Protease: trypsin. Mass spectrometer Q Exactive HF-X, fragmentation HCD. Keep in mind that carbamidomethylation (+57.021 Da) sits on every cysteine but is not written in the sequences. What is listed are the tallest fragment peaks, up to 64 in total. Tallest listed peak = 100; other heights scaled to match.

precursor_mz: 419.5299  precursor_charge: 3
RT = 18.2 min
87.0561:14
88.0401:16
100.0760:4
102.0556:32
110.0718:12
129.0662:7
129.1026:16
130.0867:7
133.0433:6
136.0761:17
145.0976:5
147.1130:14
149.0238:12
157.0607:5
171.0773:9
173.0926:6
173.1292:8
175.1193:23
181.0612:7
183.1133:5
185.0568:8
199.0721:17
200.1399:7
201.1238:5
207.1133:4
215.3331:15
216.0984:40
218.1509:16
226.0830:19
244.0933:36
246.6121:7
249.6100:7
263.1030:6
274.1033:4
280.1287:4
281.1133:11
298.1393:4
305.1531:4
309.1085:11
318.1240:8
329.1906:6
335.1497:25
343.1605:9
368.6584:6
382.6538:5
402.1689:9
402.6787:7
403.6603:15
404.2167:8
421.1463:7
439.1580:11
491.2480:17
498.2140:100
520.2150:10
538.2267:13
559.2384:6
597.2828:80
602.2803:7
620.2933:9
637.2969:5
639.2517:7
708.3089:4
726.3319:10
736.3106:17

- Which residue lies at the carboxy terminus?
  K (lysine).

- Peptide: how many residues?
  It contains 12 residues.

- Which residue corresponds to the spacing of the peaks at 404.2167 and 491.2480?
  Here the gap is 87.0313, a match for serine (S) with its residue mass of 87.0320.

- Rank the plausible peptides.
  EDHGVVESGEAK [99%]

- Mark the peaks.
  88.0401 = immonium D | 102.0556 = a1 | 110.0718 = immonium H | 129.1026 = y1-H2O | 130.0867 = y1-NH3 | 147.1130 = y1 | 200.1399 = y2-H2O | 201.1238 = y2-NH3 | 218.1509 = y2 | 274.1033 = internal ESG | 404.2167 = y4 | 421.1463 = b4-H2O | 439.1580 = b4 | 491.2480 = y5 | 520.2150 = b10++ | 538.2267 = b5 | 602.2803 = y6-H2O | 620.2933 = y6 | 637.2969 = b6

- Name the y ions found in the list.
  y1, y2, y4, y5 and y6.

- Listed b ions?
  b4, b5, b6 and b10.